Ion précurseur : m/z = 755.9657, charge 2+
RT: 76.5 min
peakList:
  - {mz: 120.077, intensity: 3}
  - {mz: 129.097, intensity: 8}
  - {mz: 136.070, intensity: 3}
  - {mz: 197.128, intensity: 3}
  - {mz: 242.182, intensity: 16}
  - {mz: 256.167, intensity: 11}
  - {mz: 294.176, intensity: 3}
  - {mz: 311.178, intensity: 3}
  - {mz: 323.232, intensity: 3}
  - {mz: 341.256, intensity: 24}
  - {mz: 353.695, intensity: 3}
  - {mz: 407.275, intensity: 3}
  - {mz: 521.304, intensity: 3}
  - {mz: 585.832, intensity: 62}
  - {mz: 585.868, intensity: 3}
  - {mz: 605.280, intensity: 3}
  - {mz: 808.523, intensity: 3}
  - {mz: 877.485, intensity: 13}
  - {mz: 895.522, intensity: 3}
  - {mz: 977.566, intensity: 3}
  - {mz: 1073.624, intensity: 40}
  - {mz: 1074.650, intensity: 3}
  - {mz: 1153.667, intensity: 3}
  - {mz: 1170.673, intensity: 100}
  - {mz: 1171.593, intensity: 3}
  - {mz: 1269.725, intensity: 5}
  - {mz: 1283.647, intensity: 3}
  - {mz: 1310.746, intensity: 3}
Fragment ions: y7+ (877.49), y9+ (1073.62), y10+ (1170.67), y10++ (585.83), y11+ (1269.73), b2+ (242.18), b3+ (341.26), internal VP (197.13), internal PPVIN (521.30)
Rank 1: LKVPPVINQFVTR 0.90
Mods: none
Mass error: +9.1 ppm
Organism: Chlamydomonas reinhardtii
Measured neutral mass: 1509.917 Da
Residues whose order the peaks leave open: L1-K2, P5-V6, I7-R13

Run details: Organism of origin: Chlamydomonas reinhardtii. The peptides come from proteins digested with trypsin. Mass spectrometer: TripleTOF 5600.